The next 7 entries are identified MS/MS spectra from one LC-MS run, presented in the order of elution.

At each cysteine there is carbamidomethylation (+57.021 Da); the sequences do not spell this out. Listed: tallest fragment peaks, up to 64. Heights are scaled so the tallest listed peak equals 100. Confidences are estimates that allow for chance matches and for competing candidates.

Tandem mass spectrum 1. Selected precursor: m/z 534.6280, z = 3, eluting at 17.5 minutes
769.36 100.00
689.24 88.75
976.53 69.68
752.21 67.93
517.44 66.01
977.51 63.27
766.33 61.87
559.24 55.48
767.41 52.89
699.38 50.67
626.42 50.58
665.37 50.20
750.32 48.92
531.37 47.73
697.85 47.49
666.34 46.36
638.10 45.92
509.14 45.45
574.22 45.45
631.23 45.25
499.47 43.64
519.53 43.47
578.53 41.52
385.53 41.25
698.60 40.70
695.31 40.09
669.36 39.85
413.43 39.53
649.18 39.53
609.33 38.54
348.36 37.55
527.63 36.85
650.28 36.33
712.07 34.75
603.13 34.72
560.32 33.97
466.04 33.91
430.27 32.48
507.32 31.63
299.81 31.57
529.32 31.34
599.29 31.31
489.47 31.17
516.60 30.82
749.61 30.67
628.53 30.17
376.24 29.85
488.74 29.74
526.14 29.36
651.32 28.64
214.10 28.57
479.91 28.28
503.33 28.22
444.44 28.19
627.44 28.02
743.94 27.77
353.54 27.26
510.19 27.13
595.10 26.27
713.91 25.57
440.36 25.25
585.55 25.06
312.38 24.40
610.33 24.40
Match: VNGQKVPLTSAMTQK
Certainty: very high, 99%
Next best: none found
Modifications: none; Cleavages seen: 8 of 14; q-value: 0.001; Observed mass: 1600.862 Da
Peak annotations: 214.10 [b2]; 376.24 [y3]; 440.36 [y8^2]; 479.91 [y9-H2O^2]; 488.74 [y9^2]; 507.32 [y4]; 626.42 [b6]; 665.37 [y6]; 752.21 [y14^2]; 766.33 [y7]; 976.53 [y9]

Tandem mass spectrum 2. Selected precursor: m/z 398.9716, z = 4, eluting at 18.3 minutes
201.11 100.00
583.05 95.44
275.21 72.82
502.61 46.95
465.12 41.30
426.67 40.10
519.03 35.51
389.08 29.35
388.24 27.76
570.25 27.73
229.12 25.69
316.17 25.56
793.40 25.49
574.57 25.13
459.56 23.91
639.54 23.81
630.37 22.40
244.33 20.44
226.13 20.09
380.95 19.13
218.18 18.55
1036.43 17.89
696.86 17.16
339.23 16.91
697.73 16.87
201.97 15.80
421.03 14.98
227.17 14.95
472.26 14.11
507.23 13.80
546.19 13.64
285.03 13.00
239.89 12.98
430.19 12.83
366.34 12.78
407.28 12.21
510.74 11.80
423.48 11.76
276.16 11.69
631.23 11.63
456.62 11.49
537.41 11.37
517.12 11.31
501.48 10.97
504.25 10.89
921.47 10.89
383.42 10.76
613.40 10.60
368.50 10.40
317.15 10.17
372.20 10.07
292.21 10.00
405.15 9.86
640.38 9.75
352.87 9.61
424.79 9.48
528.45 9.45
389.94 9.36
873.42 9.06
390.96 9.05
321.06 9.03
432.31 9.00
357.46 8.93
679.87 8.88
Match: SIDLKDKYQNLGAK
Certainty: very high, 99%
Next best: none found
Modifications: none; Cleavages seen: 11 of 13; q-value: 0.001; Observed mass: 1591.857 Da
Peak annotations: 201.11 [b2]; 218.18 [y2]; 275.21 [y3]; 316.17 [b3]; 388.24 [y4]; 426.67 [y11^3]; 465.12 [y12^3]; 502.61 [y13^3]; 519.03 [y9^2]; 537.41 [b9-H2O^2]; 583.05 [y10^2]; 630.37 [y6]; 631.23 [y6 isotope]; 639.54 [y11^2]; 696.86 [y12^2]; 793.40 [y7]; 921.47 [y8]

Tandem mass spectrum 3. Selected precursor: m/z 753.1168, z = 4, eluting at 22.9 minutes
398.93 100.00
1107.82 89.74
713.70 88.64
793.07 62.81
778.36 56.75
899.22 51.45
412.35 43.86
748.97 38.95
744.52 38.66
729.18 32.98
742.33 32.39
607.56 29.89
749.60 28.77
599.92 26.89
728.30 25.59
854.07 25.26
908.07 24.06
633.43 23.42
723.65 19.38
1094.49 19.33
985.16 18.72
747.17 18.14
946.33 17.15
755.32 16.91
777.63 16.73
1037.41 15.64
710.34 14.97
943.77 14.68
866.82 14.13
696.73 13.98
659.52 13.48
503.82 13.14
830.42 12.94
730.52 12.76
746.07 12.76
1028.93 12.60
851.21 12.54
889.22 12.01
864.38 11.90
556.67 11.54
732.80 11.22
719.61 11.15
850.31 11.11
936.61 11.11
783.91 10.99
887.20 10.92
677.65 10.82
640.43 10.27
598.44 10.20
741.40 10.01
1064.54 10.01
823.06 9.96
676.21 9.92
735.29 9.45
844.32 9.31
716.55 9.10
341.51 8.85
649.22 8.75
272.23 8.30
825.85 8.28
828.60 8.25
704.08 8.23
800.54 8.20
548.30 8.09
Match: LGRRPTDSASATPDEPYAWDSREYLR
Certainty: very high, 99%
Next best: none found
Modifications: none; Cleavages seen: 8 of 25; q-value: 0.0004; Observed mass: 3008.438 Da
Peak annotations: 398.93 [b7^2]; 412.35 [y6^2]; 607.56 [b12^2]; 713.70 [b14^2]; 748.97 [precursor-H2O^4]; 778.36 [b15^2 or b7-H2O]; 793.07 [y12^2]; 850.31 [y13^2]; 899.22 [y14^2]; 908.07 [b17^2]; 943.77 [b18^2]; 985.16 [y16^2]; 1094.49 [b11-H2O or b20^2]; 1107.82 [y19^2]

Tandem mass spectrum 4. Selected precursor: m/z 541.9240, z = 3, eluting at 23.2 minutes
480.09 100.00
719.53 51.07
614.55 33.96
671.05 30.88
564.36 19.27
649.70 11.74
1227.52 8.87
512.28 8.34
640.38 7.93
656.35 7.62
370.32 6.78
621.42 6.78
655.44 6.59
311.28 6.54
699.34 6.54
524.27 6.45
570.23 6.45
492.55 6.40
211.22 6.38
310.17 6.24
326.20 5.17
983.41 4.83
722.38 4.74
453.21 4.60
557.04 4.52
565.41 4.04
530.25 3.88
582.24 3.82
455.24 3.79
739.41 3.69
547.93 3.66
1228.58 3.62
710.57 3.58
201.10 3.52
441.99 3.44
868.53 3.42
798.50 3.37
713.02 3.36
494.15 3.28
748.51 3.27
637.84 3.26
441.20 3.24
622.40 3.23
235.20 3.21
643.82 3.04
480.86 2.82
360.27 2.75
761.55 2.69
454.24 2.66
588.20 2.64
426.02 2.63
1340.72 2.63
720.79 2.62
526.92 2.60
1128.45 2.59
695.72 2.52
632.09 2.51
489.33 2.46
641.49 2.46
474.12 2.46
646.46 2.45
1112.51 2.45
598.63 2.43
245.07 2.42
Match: GEPLDEDEVKAMYK
Certainty: very high, 99%
Next best: none found
Modifications: none; Cleavages seen: 8 of 13; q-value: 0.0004; Observed mass: 1622.750 Da
Peak annotations: 310.17 [y2]; 441.20 [y3]; 480.09 [y12^3]; 512.28 [y4 or b5]; 614.55 [y10^2]; 640.38 [y5]; 641.49 [y5 isotope]; 649.70 [b12-NH3^2]; 671.05 [y11^2]; 719.53 [y12^2]; 722.38 [y6-NH3]; 868.53 [y7]; 983.41 [y8]; 1227.52 [y10]; 1228.58 [y10 isotope]; 1340.72 [y11]

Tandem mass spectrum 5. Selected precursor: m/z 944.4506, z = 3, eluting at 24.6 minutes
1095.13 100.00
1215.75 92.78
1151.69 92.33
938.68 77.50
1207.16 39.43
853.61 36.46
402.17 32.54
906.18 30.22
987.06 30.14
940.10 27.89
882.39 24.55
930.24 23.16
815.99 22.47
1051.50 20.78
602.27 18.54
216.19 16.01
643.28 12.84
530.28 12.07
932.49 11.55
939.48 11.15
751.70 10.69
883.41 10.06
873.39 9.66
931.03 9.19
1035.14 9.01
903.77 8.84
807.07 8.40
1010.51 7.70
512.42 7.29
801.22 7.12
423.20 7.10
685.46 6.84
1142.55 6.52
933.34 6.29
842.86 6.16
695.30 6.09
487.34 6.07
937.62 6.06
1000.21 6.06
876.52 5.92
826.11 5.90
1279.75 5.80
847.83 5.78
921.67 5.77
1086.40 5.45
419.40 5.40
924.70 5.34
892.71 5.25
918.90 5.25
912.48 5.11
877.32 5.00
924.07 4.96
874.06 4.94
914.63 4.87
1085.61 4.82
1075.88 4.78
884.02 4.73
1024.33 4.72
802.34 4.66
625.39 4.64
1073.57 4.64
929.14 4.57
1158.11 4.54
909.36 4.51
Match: DASKQLSELNDQLADNEDRTADVQR
Certainty: very high, 99%
Next best: none found
Modifications: none; Cleavages seen: 15 of 24; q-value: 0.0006; Observed mass: 2830.330 Da
Peak annotations: 402.17 [y3 or b4]; 423.20 [y7^2]; 530.28 [b5]; 602.27 [y10^2]; 625.39 [b6-H2O]; 643.28 [b6]; 695.30 [y12^2]; 751.70 [y13^2]; 807.07 [y14-H2O^2]; 815.99 [y14^2]; 853.61 [y22^3]; 873.39 [y15^2]; 882.39 [y23^3]; 906.18 [y24^3]; 930.24 [y16^2]; 938.68 [precursor-H2O^3]; 987.06 [y17^2]; 1051.50 [y18^2]; 1095.13 [y19^2]; 1151.69 [y20^2]; 1158.11 [b21^2]; 1215.75 [y21^2 or b22^2]; 1279.75 [y22^2]

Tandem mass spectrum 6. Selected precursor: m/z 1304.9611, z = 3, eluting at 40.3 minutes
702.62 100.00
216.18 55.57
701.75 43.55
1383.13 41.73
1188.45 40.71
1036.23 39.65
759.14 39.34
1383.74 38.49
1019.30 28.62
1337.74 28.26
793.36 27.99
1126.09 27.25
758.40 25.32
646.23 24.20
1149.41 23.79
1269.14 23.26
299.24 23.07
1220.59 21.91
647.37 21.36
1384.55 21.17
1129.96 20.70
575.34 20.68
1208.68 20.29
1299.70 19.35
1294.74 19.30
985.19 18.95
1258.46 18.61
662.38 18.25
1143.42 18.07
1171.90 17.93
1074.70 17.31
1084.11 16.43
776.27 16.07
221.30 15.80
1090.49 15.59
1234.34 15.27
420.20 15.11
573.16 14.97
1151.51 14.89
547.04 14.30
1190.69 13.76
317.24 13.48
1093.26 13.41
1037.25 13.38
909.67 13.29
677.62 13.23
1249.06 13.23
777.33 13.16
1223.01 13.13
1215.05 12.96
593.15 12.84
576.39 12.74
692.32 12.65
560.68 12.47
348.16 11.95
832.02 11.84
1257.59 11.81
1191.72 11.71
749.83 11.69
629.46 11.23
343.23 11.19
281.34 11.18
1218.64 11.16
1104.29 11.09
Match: NTTFEAEGGELPYEAMKVSETIIPSQAGWNKGDSQK
Certainty: high, 90%
Next best: none found
Modifications: none; Cleavages seen: 12 of 35; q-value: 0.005; Observed mass: 3911.861 Da
Peak annotations: 216.18 [b2]; 317.24 [b3]; 593.15 [b5]; 646.23 [b6-H2O]; 662.38 [y6]; 701.75 [y13^2]; 758.40 [y14^2 or y7-H2O]; 776.27 [y7]; 793.36 [b7]; 1019.30 [y9 or b10-NH3]; 1036.23 [b10]; 1037.25 [b10 isotope]; 1090.49 [y10]; 1143.42 [b21^2 or y21-H2O^2]; 1149.41 [b11]; 1188.45 [y22^2]; 1190.69 [b22-H2O^2]; 1218.64 [y11]; 1383.13 [y25^2]

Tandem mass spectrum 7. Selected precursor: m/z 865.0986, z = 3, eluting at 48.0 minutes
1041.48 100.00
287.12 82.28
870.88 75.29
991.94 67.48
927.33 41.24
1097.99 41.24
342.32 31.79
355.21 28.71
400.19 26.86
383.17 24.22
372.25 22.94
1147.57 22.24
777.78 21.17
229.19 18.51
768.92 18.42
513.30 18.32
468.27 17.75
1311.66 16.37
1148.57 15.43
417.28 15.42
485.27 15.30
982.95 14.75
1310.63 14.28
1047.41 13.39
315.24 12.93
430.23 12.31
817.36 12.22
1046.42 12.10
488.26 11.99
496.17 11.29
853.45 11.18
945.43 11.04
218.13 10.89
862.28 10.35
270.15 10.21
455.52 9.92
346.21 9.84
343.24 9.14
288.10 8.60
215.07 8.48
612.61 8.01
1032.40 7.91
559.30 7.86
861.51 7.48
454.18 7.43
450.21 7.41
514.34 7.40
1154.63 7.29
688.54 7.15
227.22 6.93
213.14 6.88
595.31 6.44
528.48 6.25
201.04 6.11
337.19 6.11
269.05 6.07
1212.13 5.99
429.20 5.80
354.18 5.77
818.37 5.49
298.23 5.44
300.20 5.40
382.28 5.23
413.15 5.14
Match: GNDLLVEIWQDYTTQEEAAAKAK
Certainty: very high, 99%
Next best: none found
Modifications: none; Cleavages seen: 18 of 22; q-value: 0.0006; Observed mass: 2592.274 Da
Peak annotations: 218.13 [y2]; 269.05 [b3-H2O]; 270.15 [b3-NH3]; 287.12 [b3]; 346.21 [y3]; 382.28 [b4-H2O]; 383.17 [b4-NH3 or y11^3]; 400.19 [b4]; 417.28 [y4]; 485.27 [a5]; 488.26 [y5]; 496.17 [b5-NH3]; 513.30 [b5]; 514.34 [b5 isotope]; 559.30 [y6]; 595.31 [b6-NH3]; 688.54 [y7]; 777.78 [y14^2]; 817.36 [y8]; 818.37 [y8 isotope]; 861.51 [y15-H2O^2]; 870.88 [y15^2]; 927.33 [y16^2]; 945.43 [y9]; 982.95 [y17-NH3^2 or y17-H2O^2]; 991.94 [y17^2]; 1041.48 [y18^2]; 1046.42 [y10]; 1097.99 [y19^2]; 1147.57 [y11]; 1148.57 [y11 isotope]; 1310.63 [y12]

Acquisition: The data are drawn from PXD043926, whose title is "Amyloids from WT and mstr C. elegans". The biological source of the sample is Caenorhabditis elegans. Young adult worms homogenized in NP-40 lysis buffer, Benzonase-treated; insoluble pellet washed, amyloids recovered in water washes and salted out with 200 mM NaCl; trypsin and chymotrypsin digestion; Orbitrap Fusion Lumos LC-MS/MS. Experimental condition: strain: N2; genotype: wild type; material: whole worms; time: young adult; extract: amyloid enrichment (water-recovered, NaCl-precipitated insoluble fraction). The proteins had been digested by trypsin. The peptide ions were fragmented by HCD; the mass spectrometer was Orbitrap Fusion Lumos. Expect fragment mass errors of up to 0.5 m/z.